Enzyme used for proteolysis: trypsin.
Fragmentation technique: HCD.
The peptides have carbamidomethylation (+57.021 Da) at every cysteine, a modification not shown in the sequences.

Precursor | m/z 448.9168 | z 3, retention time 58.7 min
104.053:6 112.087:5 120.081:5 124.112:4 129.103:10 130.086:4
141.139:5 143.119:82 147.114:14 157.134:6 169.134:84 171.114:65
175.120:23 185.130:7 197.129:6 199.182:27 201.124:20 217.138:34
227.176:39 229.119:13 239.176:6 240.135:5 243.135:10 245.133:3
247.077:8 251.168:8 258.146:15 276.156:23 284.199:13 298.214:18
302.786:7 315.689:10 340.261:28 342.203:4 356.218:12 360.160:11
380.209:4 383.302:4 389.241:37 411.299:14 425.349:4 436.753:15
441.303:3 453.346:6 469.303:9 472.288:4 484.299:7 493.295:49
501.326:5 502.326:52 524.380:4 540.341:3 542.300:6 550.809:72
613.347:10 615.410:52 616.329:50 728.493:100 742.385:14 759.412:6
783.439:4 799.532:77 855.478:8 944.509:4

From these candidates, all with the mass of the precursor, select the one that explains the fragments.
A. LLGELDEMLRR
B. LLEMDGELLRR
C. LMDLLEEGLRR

C fits best. Count the b and y ions that match: 4 for A, 4 for B and 12 for C.

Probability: 0.99
Ion assignments: 104.053 Imm-M, 112.087 Imm-R-NH3, 175.120 y1, 217.138 a2, 245.133 b2, 251.168 y4^2, 315.689 y5^2, 342.203 int(DLL), 356.218 int(LLE), 360.160 b3, 380.209 y6^2, 436.753 y7^2, 484.299 y4-NH3, 493.295 y8^2, 501.326 y4, 542.300 y9-NH3^2, 550.809 y9^2, 613.347 y5-NH3, 616.329 y10^2, 742.385 y6-NH3, 759.412 y6, 855.478 y7-NH3